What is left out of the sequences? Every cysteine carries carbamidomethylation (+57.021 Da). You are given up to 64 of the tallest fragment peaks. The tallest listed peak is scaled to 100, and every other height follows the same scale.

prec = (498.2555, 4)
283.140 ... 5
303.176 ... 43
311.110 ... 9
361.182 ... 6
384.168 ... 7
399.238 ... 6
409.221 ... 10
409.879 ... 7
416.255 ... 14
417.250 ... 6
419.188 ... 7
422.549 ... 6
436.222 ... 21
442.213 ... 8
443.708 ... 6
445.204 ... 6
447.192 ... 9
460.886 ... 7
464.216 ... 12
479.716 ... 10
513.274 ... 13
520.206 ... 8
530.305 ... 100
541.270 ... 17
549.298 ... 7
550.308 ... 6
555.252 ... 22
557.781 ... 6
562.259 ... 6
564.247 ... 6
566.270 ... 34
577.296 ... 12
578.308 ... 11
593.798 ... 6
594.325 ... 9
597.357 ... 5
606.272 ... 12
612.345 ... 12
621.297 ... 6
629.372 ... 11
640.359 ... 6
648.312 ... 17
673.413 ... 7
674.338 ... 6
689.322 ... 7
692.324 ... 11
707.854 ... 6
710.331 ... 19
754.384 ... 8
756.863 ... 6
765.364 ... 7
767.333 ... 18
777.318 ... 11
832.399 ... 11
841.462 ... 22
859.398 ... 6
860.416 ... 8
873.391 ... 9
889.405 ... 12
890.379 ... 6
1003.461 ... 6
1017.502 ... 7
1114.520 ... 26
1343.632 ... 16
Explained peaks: 283.140 -> b3-H2O, 303.176 -> y3, 399.238 -> y4-NH3, 416.255 -> y4, 445.204 -> b8-H2O++, 447.192 -> b4-NH3, 464.216 -> b4, 513.274 -> y5-NH3, 530.305 -> y5, 566.270 -> b10-H2O++, 577.296 -> b5, 612.345 -> y6-NH3, 621.297 -> y17+++, 629.372 -> y6, 692.324 -> b6, 841.462 -> y8, 889.405 -> b8-H2O, 890.379 -> b8-NH3, 1017.502 -> b9-H2O, 1343.632 -> b12-H2O
Top candidate: KGDYLDTNKNPDVNLGAR (0.99)
Elemental formula: C84H136N26O30
Calculated monoisotopic mass: 1988.9916 Da
Mass error: +0.7 ppm
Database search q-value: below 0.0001
Observed mass: 1988.993 Da
Residues the ladder does not order: G2-Y4, T7-N10, P11-D12, G16-R18

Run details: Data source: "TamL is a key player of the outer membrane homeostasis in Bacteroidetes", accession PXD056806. Organism: Flavobacterium johnsoniae. Sample conditions: medium: CYE medium. Digestion of the proteins employed trypsin. Run on timsTOF Pro.